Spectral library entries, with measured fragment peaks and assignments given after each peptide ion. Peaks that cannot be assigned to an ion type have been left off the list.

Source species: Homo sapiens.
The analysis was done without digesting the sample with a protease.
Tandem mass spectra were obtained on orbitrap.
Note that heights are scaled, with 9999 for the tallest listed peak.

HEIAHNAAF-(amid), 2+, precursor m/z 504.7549
120.081, 1806 (imm. F)
249.100, 336 (b2-H2O)
267.109, 1097 (b2)
322.189, 234 (internal-IAH)
323.148, 356 (internal-AHN)
342.665, 240 (b6-H2O 2+)
362.185, 427 (b3-H2O)
380.195, 505 (b3)
394.184, 279 (internal-AHNA)
433.219, 176 (b4-H2O)
436.231, 247 (internal-IAHN)
451.231, 2290 (b4)
560.296, 2491 (a5)
588.290, 6791 (b5)
674.336, 839 (a6)
702.339, 9999 (b6)
773.371, 2461 (b7)
Certainty: 0.95

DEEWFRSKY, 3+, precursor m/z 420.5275
120.081, 4444 (imm. F)
136.076, 7265 (imm. Y)
159.092, 4884 (imm. W)
182.082, 2801 (y1)
217.083, 5474 (a2)
245.078, 1187 (b2)
277.160, 504 (y4 2+)
310.178, 294 (y2)
342.180, 416 (y5-NH3 2+)
372.236, 1622 (internal-RSK)
519.305, 3894 (internal-FRSK)
536.283, 329 (y4-NH3)
553.311, 1584 (y4)
577.288, 206 (internal-WFRS)
683.354, 851 (y5-NH3)
700.379, 9999 (y5)
869.435, 1744 (y6-NH3)
886.460, 3560 (y6)
997.491, 1620 (y7-H2O)
Certainty: 0.99